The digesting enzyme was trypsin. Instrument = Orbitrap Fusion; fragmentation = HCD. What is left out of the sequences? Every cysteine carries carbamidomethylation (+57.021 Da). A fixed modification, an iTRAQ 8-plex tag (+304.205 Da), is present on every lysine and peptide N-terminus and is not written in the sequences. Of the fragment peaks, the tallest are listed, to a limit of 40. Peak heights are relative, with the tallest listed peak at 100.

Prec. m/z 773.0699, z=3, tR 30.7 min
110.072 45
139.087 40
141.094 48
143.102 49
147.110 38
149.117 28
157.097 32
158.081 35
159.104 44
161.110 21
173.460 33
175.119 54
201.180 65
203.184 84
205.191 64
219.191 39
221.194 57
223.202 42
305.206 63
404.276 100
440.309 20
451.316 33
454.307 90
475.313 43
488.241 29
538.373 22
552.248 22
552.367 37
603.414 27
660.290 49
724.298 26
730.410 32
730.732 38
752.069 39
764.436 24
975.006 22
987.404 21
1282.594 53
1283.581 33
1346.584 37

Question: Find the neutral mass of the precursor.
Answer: 2316.188 Da, found by subtracting 1.00728 from the m/z and multiplying the difference by 3.

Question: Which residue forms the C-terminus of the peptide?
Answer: That is arginine (R).

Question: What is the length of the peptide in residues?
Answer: Peptide length = 15 residues.

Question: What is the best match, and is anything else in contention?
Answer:
- VAKPVVEM[Oxidation]DGDEM[Oxidation]TR	99%

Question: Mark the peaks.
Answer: 175.119 y1 | 404.276 b1 | 454.307 b3++ | 475.313 b2 | 488.241 y4-CH4SO | 552.367 b5++ | 660.290 y6-CH4SO | 1346.584 y12-CH4SO

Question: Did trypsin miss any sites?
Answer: No, none.

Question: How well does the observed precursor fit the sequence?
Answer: Using the theoretical m/z of 773.0711, one obtains an error of -1.6 ppm.

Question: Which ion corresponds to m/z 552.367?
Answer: The signal at m/z 552.367 is annotated b5++: the first 5 residues (VAKPV), charge 2+.

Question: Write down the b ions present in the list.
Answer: b1, b2, b3 and b5.